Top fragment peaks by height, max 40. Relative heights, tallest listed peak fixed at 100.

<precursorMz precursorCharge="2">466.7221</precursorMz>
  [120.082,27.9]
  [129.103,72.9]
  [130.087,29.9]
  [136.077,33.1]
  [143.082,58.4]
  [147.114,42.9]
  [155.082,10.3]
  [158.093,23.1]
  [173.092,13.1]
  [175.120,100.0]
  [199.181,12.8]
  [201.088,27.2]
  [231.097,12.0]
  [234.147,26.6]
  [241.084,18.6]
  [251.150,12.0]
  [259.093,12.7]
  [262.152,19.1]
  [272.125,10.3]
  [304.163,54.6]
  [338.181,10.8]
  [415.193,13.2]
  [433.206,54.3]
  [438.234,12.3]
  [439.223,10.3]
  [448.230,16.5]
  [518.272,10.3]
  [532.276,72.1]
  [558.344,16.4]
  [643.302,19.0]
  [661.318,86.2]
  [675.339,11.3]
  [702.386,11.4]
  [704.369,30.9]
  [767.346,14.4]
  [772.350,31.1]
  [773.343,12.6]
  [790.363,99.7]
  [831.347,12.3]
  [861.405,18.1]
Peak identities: y1 +R at 175.12; y2 +E at 304.16; y3 +E at 433.21; y4 +V at 532.28; y5 +E at 661.32; y6 +E at 790.36; y7 +A at 861.41; b2 +AA at 143.08; b3 +E at 272.13; y1-NH3 at 158.09; y3-H2O at 415.19; y5-H2O at 643.30; y6-H2O at 772.35; int AE-CO at 173.09; int AE at 201.09; int EE-CO at 231.10; int EE-H2O at 241.08; int EE at 259.09
Sequence: AAEEVEER (firm, 99%)
Modified residues: none; Theoretical neutral mass: 931.4247 Da; Precursor mass error: +5.3 ppm; Explained intensity: 61%; Bonds covered: 7 of 7; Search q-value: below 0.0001; Stretches of unproven order: none

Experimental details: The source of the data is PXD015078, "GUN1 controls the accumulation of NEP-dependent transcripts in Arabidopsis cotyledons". This sample is of Arabidopsis thaliana origin. Recorded for this sample: strain: Col-0; genotype: wild type; material: seedlings (cotyledons); treatment: lincomycin; time: 6 days after sowing; extract: soluble protein fraction. Proteins were digested with trypsin. Data acquired on Q Exactive.